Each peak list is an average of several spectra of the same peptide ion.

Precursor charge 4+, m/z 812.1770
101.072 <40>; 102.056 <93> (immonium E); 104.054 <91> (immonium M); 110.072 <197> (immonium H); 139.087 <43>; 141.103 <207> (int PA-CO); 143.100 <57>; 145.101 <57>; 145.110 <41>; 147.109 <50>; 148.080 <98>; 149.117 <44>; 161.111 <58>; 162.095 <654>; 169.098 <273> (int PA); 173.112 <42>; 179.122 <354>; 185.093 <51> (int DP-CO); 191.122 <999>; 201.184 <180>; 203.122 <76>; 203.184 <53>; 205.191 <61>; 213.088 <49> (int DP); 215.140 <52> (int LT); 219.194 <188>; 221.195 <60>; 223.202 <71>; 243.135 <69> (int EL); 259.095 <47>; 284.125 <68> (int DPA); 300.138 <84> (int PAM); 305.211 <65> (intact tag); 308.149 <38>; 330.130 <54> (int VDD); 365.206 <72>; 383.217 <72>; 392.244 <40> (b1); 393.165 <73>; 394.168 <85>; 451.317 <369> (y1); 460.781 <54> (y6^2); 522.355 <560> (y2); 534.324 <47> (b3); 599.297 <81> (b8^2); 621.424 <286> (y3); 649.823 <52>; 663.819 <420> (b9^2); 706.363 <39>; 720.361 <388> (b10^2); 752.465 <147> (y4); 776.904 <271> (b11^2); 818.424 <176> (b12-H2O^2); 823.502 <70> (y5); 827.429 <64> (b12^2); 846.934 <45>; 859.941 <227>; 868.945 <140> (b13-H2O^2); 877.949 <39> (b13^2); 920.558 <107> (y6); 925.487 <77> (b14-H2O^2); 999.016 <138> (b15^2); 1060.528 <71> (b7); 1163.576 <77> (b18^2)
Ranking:
#1 (itraq8)-SAAYDFTHELLTTLEVDDPAMVAK(itraq8) 99%
Modified residues: an iTRAQ 8-plex tag on the N-terminus and an iTRAQ 8-plex tag on K24
Elemental formula: C131[13C]14H229N33[15N]2O46S
Matched intensity: 56%
Source protein: HTH-type transcriptional regulator YjdC (yjdC, P0ACU7)
Protein positions: 123-146

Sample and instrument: The sample material stems from Escherichia coli. Fragmentation | HCD.